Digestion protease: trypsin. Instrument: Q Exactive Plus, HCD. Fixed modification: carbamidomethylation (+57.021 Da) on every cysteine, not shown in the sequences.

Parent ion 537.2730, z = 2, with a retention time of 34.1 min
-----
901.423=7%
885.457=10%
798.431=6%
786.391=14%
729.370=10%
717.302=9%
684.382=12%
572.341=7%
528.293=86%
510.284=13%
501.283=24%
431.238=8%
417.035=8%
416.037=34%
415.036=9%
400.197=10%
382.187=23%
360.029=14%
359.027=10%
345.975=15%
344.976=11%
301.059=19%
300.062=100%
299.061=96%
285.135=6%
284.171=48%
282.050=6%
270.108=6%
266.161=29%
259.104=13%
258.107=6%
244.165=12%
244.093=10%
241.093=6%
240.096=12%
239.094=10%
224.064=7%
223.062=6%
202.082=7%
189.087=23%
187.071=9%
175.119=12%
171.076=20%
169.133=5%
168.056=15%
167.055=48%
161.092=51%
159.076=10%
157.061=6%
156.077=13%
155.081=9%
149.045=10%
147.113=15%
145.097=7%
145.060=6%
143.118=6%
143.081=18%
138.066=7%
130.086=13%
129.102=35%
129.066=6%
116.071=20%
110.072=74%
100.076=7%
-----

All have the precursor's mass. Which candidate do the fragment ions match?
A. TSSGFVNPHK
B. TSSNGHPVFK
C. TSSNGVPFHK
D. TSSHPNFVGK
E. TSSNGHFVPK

The answer is C.

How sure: near certain, 99%
Assigned peaks: 147.113 = y1, 284.171 = y2, 431.238 = y3, 528.293 = y4, 684.382 = y6, 798.431 = y7, 885.457 = y8, 189.087 = b2, 129.102 = y1-H2O, 130.086 = y1-NH3, 266.161 = y2-H2O, 510.284 = y4-H2O, 171.076 = b2-H2O, 258.107 = b3-H2O, 161.092 = a2, 241.093 = int. SNG-H2O, 259.104 = int. SNG, 382.187 = int. PFH, 110.072 = H immonium